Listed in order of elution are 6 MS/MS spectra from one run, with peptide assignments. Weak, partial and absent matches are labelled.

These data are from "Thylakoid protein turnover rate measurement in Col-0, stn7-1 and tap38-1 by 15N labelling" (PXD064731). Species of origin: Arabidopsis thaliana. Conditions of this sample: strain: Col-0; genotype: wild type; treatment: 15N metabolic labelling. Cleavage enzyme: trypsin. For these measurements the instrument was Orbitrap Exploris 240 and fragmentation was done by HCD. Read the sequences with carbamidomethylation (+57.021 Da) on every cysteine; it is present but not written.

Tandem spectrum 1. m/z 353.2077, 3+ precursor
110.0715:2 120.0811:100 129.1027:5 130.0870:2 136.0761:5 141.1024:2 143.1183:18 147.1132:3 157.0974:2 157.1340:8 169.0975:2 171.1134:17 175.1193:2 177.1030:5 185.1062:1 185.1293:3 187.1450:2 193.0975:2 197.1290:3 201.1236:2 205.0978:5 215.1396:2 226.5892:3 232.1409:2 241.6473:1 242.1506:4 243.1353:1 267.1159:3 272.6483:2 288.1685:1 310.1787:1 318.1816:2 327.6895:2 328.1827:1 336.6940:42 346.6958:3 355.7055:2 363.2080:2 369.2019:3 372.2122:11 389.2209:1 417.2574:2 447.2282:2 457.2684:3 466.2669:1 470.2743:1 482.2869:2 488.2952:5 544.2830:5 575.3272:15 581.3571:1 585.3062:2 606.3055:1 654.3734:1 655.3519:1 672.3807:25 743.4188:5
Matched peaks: y1 +R 175.1193 | y4 +ASN 447.2282 | y5 +K 575.3272 | y5++ 288.1685 | y6 +P 672.3807 | y6++ 336.6940 | b4++ 242.1506 | y6-H2O 654.3734 | y6-NH3 655.3519 | y6-H2O++ 327.6895 | y6-NH3++ 328.1827 | b4-NH3 466.2669
Assignment: KEKPKASNR
Confidence in the match: 50%

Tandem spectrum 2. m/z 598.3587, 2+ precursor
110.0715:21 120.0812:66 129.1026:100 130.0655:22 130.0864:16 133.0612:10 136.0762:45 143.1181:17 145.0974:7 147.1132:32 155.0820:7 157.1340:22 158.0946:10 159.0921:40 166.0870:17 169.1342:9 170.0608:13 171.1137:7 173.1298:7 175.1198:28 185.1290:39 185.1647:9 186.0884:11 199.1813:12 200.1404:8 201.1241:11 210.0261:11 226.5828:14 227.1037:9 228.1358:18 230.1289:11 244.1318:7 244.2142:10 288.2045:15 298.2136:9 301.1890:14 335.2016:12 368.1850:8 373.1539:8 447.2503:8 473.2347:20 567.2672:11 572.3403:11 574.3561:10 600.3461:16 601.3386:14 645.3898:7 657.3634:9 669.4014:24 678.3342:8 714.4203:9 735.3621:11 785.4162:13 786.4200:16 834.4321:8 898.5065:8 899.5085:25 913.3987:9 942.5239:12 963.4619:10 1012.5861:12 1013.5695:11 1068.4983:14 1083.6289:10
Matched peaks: y1 +K 147.1132 | y3 +GP 301.1890 | y6 +QVE 657.3634 | y7 +Q 785.4162 | y8 +L 898.5065 | b2 +IA 185.1290 | b3 +L 298.2136 | y1-H2O 129.1026 | y1-NH3 130.0864 | a2 157.1340
Assignment: IALLQQVEGPK
Confidence in the match: 90%

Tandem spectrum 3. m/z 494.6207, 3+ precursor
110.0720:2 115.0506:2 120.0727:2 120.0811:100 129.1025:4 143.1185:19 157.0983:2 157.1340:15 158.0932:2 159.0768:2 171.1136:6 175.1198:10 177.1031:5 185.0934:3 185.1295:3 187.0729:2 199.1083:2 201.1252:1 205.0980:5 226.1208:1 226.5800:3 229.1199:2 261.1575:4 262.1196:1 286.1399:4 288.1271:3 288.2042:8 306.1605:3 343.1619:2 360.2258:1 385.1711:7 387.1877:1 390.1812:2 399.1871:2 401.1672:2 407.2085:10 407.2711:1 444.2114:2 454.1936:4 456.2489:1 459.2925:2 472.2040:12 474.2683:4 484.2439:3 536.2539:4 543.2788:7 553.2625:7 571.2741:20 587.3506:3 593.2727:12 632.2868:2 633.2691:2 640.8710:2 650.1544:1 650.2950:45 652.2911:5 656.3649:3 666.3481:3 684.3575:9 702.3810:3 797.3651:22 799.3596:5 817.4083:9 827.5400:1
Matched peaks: y2 +NK 261.1575 | y3 +V 360.2258 | y4 +V 459.2925 | y8 827.5400 | b2 +AL 185.1295 | y1-H2O 129.1025 | a2 157.1340 | imm H 110.0720 | imm F 120.0811
Assignment: ALEFGHAVVVVVNK
Confidence in the match: 35%
Likely interfering peptide: GLDDIADIR [z=2] - b2 171.1136 | y1 175.1198 | b3 286.1399 | y2 288.2042 | b4 401.1672 | y4 474.2683 | y5 587.3506 | y6 702.3810 | y7 817.4083

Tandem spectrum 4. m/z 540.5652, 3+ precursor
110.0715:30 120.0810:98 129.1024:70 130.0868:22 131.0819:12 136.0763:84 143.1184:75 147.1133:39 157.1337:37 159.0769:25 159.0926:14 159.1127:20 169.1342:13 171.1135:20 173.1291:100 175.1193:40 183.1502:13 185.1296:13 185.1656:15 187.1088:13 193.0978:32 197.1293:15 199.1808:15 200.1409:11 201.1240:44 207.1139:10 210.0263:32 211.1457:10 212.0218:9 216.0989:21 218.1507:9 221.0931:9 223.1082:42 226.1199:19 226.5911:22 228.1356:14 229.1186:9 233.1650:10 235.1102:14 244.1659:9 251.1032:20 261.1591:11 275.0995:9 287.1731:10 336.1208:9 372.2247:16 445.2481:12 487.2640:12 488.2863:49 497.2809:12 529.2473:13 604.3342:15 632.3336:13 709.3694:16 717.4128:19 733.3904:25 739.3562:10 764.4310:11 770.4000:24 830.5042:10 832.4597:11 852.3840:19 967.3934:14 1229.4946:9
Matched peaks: y1 +R 175.1193 | y7 967.3934 | y9 +DF 1229.4946 | b2 +AV 171.1135 | b3 +G 228.1356 | a2 143.1184 | a3 200.1409 | internal GYD 336.1208 | imm H 110.0715 | imm F 120.0810 | imm Y 136.0763
Assignment: AVGYDFDYDDFHR
Confidence in the match: 35%

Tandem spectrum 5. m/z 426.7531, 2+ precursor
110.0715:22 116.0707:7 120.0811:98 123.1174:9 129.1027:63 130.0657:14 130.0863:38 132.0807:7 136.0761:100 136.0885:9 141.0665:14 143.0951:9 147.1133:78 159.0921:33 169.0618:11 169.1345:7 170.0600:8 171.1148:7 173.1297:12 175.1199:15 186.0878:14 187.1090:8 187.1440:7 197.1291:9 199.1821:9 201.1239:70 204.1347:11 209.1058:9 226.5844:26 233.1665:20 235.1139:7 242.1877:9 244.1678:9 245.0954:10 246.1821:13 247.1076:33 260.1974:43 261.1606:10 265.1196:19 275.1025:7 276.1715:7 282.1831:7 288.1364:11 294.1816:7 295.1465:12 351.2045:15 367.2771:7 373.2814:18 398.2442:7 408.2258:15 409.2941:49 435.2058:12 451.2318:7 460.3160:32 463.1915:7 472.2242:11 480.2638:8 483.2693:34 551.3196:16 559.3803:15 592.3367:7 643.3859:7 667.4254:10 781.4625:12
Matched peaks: y1 +K 147.1133 | y2 +I 260.1974 | y3 +I 373.2814 | y5 +FF 667.4254 | y6 +N 781.4625 | b2 +AN 186.0878 | y1-H2O 129.1027 | y1-NH3 130.0863 | y2-H2O 242.1877 | b2-NH3 169.0618 | internal FFI 408.2258 | imm F 120.0811
Assignment: ANFFIIK
Confidence in the match: 85%

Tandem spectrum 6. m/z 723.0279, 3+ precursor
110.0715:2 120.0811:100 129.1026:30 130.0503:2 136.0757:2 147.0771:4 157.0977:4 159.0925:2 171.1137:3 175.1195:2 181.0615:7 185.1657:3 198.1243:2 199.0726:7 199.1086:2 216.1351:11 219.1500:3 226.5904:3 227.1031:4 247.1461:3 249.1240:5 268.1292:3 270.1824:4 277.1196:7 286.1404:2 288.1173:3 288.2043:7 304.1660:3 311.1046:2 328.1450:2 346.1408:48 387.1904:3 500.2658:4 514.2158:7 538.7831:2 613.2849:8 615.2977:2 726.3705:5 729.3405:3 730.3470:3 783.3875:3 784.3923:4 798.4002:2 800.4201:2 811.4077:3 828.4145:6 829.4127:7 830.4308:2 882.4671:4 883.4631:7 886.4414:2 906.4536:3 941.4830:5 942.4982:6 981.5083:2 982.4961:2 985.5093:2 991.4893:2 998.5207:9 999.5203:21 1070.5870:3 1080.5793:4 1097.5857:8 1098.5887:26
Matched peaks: no assignments
Assignment: unidentified